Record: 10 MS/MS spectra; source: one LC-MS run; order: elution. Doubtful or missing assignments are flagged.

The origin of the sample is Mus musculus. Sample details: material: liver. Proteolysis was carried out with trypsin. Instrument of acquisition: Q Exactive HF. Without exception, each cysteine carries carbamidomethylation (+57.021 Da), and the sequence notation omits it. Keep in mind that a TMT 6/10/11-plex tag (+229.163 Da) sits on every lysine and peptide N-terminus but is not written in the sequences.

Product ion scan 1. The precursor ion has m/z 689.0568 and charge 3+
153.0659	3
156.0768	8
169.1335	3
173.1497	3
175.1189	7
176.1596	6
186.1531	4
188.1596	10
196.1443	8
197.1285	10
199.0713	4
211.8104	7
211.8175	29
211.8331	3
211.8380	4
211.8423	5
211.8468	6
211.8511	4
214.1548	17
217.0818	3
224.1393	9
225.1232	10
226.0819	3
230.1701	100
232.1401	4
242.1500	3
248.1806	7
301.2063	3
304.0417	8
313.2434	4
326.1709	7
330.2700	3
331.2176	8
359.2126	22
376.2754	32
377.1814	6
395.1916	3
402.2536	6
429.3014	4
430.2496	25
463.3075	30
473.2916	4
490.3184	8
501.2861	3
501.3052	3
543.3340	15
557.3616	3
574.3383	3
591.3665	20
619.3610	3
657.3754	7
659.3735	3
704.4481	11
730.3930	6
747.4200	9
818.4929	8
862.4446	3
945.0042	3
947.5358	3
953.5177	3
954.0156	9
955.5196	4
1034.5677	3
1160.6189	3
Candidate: EAINTSKDQENK at M+1
How sure: secure, 99%
Runners-up: n/a
Calculated mass: 2063.1467 Da
Assignments: whole tag (230.1701), y1 (376.2754), b2 (430.2496), b1 (359.2126), b3 (543.3340), y4 (747.4200), y2 (490.3184), a1 (331.2176), b4 (657.3754), a2 (402.2536), y4-NH3 (730.3930), y2-NH3 (473.2916), b8++ (659.3735), y3 (619.3610), y5 (862.4446)

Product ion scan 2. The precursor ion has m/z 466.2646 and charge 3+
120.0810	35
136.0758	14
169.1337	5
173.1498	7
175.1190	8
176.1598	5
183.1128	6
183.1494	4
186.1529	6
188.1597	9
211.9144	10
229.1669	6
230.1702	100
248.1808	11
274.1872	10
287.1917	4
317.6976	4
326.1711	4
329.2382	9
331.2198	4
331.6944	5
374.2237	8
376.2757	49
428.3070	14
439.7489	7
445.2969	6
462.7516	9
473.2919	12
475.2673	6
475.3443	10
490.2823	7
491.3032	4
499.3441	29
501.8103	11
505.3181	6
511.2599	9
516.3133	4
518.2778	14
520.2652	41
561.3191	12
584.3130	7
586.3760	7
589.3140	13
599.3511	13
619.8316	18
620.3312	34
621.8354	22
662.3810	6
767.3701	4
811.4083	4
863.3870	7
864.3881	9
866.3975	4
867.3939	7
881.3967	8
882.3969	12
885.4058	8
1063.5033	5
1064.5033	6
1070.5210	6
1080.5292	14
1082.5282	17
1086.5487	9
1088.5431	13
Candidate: GSVLPNSDK and a sodium ion in place of a proton (+21.982 Da), position not fixed by the fragments
How sure: uncertain, 40%
Runners-up: none of these (uncertain, 60%)
Assignments: whole tag (230.1702), y1 (376.2757), b3 (473.2919), y6++ (462.7516), b2 (374.2237), b4 (586.3760), a3 (445.2969), b1 (287.1917), y5 (811.4083)

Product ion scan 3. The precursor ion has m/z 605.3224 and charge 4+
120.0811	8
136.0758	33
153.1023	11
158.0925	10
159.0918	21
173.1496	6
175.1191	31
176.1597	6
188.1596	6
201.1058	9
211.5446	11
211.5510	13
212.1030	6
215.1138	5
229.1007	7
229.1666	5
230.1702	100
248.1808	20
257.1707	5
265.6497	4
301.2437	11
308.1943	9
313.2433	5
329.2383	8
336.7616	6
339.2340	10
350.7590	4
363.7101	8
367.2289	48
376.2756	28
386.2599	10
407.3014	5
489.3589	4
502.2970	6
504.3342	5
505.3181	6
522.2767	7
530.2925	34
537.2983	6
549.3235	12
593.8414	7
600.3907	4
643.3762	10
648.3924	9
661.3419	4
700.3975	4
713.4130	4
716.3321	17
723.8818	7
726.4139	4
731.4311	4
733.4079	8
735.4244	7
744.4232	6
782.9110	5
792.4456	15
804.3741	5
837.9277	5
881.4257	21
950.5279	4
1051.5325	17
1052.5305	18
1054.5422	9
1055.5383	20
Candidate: HYITPMMELKPNAGSDR
How sure: secure, 99%
Runners-up: n/a
Calculated mass: 2417.2601 Da
Assignments: whole tag (230.1702), b1 (367.2289), b2 (530.2925), Imm-Y (136.0758), y1 (175.1191), y7 (716.3321), b3 (643.3762), y1-NH3 (158.0925), a1 (339.2340), b4-H2O++ (363.7101), y11++ (723.8818), y9++ (593.8414), b4 (744.4232), a2 (502.2970), y8++ (537.2983), y13++ (837.9277), int MELK (731.4311), int ELK (600.3907), b4-H2O (726.4139), b2++ (265.6497)

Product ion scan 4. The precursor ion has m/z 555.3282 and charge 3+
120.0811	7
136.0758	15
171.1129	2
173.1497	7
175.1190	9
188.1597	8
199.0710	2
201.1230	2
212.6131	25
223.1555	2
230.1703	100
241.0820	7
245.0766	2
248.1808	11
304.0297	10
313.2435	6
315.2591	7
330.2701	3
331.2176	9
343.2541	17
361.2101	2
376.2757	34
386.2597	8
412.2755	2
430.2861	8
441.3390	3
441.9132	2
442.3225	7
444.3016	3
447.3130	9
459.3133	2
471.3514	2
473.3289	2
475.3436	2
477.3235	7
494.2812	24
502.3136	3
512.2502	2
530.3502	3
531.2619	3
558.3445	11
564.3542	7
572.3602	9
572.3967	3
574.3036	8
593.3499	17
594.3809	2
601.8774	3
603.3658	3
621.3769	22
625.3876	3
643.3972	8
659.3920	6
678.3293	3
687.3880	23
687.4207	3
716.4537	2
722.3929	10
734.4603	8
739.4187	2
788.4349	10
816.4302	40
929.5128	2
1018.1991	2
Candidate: LSQEEILGSTK at M+1
How sure: secure, 99%
Runners-up: n/a
Calculated mass: 1661.9605 Da
Assignments: whole tag (230.1703), b5 (816.4302), y1 (376.2757), b4 (687.3880), y4 (621.3769), b1 (343.2541), b3 (558.3445), a5 (788.4349), b2 (430.2861), y5 (734.4603), a1 (315.2591), y3 (564.3542), y2 (477.3235), a4 (659.3920), y4-H2O (603.3658), a3 (530.3502), y5-H2O (716.4537), b2-H2O (412.2755), b6 (929.5128), y2-H2O (459.3133)

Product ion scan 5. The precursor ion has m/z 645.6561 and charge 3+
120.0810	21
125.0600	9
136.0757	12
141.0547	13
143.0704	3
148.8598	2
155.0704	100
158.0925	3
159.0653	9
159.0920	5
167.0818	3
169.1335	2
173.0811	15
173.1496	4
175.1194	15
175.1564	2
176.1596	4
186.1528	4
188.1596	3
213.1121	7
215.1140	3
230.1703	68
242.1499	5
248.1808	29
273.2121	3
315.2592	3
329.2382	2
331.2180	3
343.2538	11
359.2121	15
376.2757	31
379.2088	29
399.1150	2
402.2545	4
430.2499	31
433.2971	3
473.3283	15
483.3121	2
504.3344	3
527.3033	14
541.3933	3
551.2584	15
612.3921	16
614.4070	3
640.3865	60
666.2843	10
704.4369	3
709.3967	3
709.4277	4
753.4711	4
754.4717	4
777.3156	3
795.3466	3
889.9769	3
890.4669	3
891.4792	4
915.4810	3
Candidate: EAPILQMEQN(deam)GDFGR
How sure: probable, 90%
Runners-up: n/a
Calculated mass: 1933.9407 Da
Assignments: whole tag (230.1703), b4 (640.3865), b2 (430.2499), y3 (379.2088), Imm-F (120.0810), a4 (612.3921), y5 (551.2584), y1 (175.1194), b1 (359.2121), b3 (527.3033), y6 (666.2843), b5 (753.4711), a2 (402.2545), y1-NH3 (158.0925), y2-NH3 (215.1140), a1 (331.2180), y7-NH3 (777.3156)

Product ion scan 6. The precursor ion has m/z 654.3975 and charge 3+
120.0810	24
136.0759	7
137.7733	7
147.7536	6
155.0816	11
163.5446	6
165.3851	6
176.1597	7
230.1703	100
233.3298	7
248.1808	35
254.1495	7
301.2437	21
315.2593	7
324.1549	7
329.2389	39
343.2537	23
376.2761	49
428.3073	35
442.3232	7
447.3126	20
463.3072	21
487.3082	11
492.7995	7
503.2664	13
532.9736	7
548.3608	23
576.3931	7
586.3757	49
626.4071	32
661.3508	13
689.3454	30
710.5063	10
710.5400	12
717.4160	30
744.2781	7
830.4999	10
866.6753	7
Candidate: TGVVMIPGVSQLTAK at M+2
How sure: secure, 99%
Runners-up: n/a
Calculated mass: 1958.1640 Da
Assignments: whole tag (230.1703), y1 (376.2761), b4 (586.3757), b5 (717.4160), y3 (548.3608), y2 (447.3126), b3 (487.3082), b6 (830.4999), int PGV (254.1495)

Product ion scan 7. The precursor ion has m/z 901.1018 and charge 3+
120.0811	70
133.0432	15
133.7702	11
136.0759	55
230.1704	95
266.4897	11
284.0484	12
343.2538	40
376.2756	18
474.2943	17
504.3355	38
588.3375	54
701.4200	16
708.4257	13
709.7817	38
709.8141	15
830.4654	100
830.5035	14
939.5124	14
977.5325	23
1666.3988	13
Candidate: LMNIEFYDCSCVSGSGFQK at M+1
How sure: secure, 99%
Runners-up: n/a
Calculated mass: 2699.2799 Da
Assignments: b5 (830.4654), whole tag (230.1704), Imm-F (120.0811), Imm-Y (136.0759), b3 (588.3375), b1 (343.2538), y2 (504.3355), b6 (977.5325), y1 (376.2756), b2 (474.2943), b4 (701.4200), Imm-C(cam) (133.0432), y7 (939.5124), y4 (708.4257)

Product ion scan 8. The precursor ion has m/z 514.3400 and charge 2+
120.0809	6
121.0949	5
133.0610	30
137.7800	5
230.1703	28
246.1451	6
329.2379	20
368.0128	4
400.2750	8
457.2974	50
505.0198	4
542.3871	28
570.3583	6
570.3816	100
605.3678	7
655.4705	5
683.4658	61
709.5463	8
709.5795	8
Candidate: VAGLLVLN
How sure: secure, 99%
Runners-up: n/a
Calculated mass: 1026.6640 Da
Assignments: b4 (570.3816), b5 (683.4658), b3 (457.2974), y1 (133.0610), whole tag (230.1703), a4 (542.3871), b1 (329.2379), b2 (400.2750), y2 (246.1451), a5 (655.4705)

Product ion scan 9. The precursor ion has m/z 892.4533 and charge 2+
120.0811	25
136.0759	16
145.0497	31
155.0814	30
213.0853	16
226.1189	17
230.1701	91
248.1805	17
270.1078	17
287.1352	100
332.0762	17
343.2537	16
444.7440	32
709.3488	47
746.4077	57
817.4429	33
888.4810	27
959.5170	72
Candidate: IGTGMGAAAVFEYPGN
How sure: probable, 90%
Runners-up: n/a
Calculated mass: 1782.8814 Da
Assignments: y3 (287.1352), whole tag (230.1701), b9 (959.5170), b6 (746.4077), b7 (817.4429), int PG (155.0814), b8 (888.4810), Imm-F (120.0811), y3-NH3 (270.1078), b1 (343.2537), Imm-Y (136.0759)

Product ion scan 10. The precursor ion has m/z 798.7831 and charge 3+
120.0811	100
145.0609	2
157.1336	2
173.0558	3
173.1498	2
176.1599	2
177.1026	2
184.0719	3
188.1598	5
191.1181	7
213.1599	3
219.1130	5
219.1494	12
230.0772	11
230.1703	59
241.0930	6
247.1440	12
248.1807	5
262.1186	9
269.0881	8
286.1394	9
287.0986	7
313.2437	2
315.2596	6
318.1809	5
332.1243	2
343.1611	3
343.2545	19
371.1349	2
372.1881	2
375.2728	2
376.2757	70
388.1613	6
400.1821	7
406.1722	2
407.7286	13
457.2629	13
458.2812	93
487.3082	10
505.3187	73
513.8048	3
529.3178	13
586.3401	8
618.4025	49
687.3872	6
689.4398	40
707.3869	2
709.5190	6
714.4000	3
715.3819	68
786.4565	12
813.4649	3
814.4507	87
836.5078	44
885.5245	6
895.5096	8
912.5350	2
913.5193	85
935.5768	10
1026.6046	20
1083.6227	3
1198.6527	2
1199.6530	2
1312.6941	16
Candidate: LN(deam)AGEVVIGDGGFVFALEK
How sure: secure, 99%
Runners-up: n/a
Calculated mass: 2393.3248 Da
Assignments: Imm-F (120.0811), b2 (458.2812), b6 (814.4507), b7 (913.5193), y2 (505.3187), y1 (376.2757), b5 (715.3819), whole tag (230.1703), y3 (618.4025), y5 (836.5078), y4 (689.4398), b8 (1026.6046), b1 (343.2545), b12 (1312.6941), b3 (529.3178), int FV (247.1440), a6 (786.4565), int FV-CO (219.1494), int GDG (230.0772), y2-H2O (487.3082), y6 (935.5768), int GEV (286.1394), int GGF (262.1186), b7-H2O (895.5096), b4 (586.3401), int GDGG (287.0986), int FA-CO (191.1181), a5 (687.3872), a7 (885.5245), a1 (315.2596), int FA (219.1130), int VFA (318.1809), int GD (173.0558), b9 (1083.6227), int IGDG (343.1611), int VI (213.1599), b10 isotope (1199.6530), b10 (1198.6527), int GD-CO (145.0609)